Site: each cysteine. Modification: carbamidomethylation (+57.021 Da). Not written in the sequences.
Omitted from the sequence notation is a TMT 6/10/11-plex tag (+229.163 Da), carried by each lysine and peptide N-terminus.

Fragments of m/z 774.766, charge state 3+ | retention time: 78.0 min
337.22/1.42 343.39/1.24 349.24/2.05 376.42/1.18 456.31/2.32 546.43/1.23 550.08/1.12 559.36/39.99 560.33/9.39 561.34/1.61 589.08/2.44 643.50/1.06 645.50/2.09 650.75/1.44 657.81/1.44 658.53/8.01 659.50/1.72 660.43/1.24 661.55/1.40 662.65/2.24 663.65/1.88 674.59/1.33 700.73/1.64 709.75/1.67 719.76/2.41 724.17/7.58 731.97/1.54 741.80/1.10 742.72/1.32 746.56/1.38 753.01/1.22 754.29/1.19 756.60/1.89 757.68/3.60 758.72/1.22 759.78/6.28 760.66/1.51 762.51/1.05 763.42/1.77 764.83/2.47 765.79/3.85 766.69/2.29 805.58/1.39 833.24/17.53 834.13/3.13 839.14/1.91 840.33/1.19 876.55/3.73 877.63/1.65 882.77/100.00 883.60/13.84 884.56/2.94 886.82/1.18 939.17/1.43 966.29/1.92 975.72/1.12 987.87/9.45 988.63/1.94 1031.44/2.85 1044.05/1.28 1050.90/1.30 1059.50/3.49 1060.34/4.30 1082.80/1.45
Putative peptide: KIGYNPDTVAFVPISGW
Posterior probability: 99%
Also possible: -
Modified residues: only the fixed ones
Chemical formula: C105[13C]8H170N22[15N]2O28
Explained intensity: 69%
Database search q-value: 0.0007
Measured neutral mass: 2321.276 Da
Residues whose order the peaks leave open: K1-G3, Y4-V9, P13-I14, G16-W17
Peak labels: 882.77 b12^2 | 559.36 y5 | 833.24 b11^2 | 987.87 b14^2 | 560.33 y5+i | 658.53 y6 | 724.17 b9^2 | 759.78 b10^2 | 876.55 y8 | 757.68 b3 | 1031.44 b15^2 | 349.24 y3 | 659.50 y6+i | 877.63 y8+i | 758.72 b3+i

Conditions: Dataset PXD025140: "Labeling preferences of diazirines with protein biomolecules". Organism(s): Homo sapiens. The proteins were cleaved with trypsin. These are CID spectra acquired on Orbitrap Fusion. Fragments were measured at unit resolution, so match them within 0.5 m/z.